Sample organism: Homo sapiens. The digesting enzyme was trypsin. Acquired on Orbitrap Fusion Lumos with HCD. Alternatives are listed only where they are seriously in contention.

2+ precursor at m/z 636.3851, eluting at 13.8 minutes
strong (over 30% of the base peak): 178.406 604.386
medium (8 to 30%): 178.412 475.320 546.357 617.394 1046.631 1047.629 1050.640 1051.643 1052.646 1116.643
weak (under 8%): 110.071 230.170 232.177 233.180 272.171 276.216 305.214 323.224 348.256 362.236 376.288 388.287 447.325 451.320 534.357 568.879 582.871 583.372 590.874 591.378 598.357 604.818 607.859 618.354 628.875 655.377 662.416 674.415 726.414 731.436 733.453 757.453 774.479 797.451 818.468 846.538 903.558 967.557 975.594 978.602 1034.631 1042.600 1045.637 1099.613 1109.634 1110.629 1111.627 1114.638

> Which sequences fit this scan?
{"(+304.21)-GIAAGM(+15.99)K(+304.21)": "99%"}

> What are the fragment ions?
305.214 intact tag; 362.236 b1; 447.325 a2; 451.320 y1; 475.320 b2; 534.357 y2-CH4SO; 546.357 b3; 591.378 y3-CH4SO; 598.357 y2; 604.386 p-CH4SO(2+); 617.394 b4; 655.377 y3; 662.416 y4-CH4SO; 674.415 b5; 726.414 y4; 733.453 y5-CH4SO; 757.453 b6-CH4SO; 797.451 y5; 846.538 y6-CH4SO